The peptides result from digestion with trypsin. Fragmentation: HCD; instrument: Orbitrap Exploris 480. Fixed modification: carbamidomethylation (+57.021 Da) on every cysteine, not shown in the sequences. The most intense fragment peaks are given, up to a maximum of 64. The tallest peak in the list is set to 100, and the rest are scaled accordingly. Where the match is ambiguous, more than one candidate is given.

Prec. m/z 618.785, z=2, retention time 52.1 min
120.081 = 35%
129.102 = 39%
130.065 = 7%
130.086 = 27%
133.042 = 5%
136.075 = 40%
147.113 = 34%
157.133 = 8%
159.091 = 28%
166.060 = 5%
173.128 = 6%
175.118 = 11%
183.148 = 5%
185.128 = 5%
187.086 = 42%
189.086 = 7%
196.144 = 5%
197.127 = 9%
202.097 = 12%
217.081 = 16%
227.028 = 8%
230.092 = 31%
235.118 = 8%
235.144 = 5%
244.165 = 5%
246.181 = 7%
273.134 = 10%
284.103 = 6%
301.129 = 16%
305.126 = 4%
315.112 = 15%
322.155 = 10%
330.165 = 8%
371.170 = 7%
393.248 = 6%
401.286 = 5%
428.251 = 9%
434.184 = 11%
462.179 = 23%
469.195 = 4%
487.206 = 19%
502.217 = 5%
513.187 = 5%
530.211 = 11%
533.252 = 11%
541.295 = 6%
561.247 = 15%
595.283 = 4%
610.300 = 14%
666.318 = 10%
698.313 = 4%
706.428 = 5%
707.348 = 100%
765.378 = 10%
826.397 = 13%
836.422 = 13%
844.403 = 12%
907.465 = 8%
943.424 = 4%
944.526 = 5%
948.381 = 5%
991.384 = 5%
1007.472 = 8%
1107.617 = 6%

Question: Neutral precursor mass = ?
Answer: 1235.555 Da = 2 × (m/z − 1.00728).

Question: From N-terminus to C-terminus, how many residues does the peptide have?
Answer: The peptide has 9 residues.

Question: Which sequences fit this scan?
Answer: (carb)-WYHPGCFVK - 90%

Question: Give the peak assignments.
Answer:
147.113  y1
246.181  y2
393.248  y3
610.300  y5
707.348  y6
844.403  y7
1007.472  y8
230.092  b1
530.211  b3
991.384  b7
129.102  y1-H2O
130.086  y1-NH3
202.097  a1
502.217  a3
235.118  internal HP
273.134  internal YH-CO
301.129  internal YH
315.112  internal PGC
462.179  internal PGCF
561.247  internal PGCFV
120.081  F immonium
133.042  C(cam) immonium
136.075  Y immonium
159.091  W immonium

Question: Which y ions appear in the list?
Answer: y1, y2, y3, y5, y6, y7 and y8.

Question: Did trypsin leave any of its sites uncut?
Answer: The peptide contains none.

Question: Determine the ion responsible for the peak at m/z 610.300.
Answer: The ion observed at m/z 610.300 is y5. It represents the last 5 residues (GCFVK), charge 1+.

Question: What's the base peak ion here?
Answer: Peak at m/z 707.348, assigned y6: the last 6 residues (PGCFVK), charge 1+.